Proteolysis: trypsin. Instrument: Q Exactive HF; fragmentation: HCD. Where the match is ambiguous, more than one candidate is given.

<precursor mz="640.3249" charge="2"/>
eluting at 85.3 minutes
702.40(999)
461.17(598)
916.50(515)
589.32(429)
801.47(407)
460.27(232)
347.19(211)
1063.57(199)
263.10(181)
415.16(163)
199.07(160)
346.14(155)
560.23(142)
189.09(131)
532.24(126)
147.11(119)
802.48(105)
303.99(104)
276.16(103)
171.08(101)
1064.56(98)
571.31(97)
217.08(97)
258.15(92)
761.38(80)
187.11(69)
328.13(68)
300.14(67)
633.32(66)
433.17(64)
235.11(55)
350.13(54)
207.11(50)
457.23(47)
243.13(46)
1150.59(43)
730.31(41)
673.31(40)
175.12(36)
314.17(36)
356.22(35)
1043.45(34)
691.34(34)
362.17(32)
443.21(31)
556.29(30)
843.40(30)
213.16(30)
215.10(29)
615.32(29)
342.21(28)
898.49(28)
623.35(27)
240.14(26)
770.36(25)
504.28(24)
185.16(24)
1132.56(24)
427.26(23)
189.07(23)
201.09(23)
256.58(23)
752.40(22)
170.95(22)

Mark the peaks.
y1 +K = 147.11; y2 +E = 276.16; y3 +A = 347.19; y4 +L = 460.27; y5 +E = 589.32; y6 +L = 702.40; y7 +V = 801.47; y8 +D = 916.50; y9 +F = 1063.57; y10 +S = 1150.59; b2 +ES = 217.08; y2-18 = 258.15; y5-18 = 571.31; y8-18 = 898.49; b2-18 = 199.07; b3-18 = 346.14; b4-18 = 461.17; b5-18 = 560.23; b6-18 = 673.31; a2 = 189.09; internal VL-28 = 185.16; internal DV-28 = 187.11; internal AE = 201.09; internal SF-28 = 207.11; internal VL = 213.16; internal DV = 215.10; internal SF = 235.11; internal LE = 243.13; internal FD = 263.10; internal ELA = 314.17; internal SFD = 350.13; internal LEL = 356.22; internal FDV = 362.17; internal LELA = 427.26; internal ELAE = 443.21; internal DVLE = 457.23

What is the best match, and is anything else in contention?
ESFDVLELAEK
Est. probability: 0.99

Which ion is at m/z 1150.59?
Peak m/z 1150.59 -> y10: the last 10 residues (SFDVLELAEK), charge 1+.

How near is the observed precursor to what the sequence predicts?
Calc. m/z 640.3245, error +0.7 ppm.